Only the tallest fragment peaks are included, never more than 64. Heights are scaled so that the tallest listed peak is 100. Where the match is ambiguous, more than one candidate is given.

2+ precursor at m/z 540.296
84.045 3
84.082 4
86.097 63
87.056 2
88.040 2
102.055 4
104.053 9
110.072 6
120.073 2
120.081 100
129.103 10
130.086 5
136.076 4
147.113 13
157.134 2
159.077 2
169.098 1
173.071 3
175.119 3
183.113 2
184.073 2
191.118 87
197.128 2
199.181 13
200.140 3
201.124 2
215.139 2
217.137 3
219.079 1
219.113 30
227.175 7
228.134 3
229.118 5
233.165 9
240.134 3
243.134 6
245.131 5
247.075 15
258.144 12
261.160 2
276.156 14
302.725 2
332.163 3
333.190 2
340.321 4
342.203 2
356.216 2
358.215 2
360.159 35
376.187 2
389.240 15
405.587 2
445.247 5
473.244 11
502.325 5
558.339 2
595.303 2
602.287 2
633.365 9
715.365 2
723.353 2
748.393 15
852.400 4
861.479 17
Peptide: AFLDMLIEK (99%)
Mods: none
Chemical formula: C50H82N10O14S
Monoisotopic mass: 1078.5733 Da
Protein: CYtochrome P450 family (cyp-37a1, Q9XVA6)
Location: 286-294
Marked peaks:
Imm-E-18	84.045
Imm-K-17	84.082
Imm-L/I	86.097
Imm-D	88.040
Imm-E	102.055
Imm-M	104.053
Imm-F	120.081
y1-18	129.103
y1-17	130.086
y1	147.113
a2	191.118
internal LI-28	199.181
internal LD-28	201.124
internal IE-28	215.139
internal ML-28	217.137
internal DM-28	219.079
b2	219.113
internal LI	227.175
internal LD	229.118
internal FL-28	233.165
internal IE	243.134
internal ML	245.131
internal DM	247.075
y2-18	258.144
internal FL	261.160
y2	276.156
internal LIE	356.216
internal MLI	358.215
internal LDM	360.159
internal FLD	376.187
y3	389.240
internal LDML	473.244
y4	502.325
y5	633.365
y6	748.393
y7	861.479

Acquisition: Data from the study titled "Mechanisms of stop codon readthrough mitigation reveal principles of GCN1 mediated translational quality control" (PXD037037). Species in the dataset: Caenorhabditis elegans and Homo sapiens. Protein digestion was performed with trypsin. Run on Q Exactive HF, fragmented with HCD.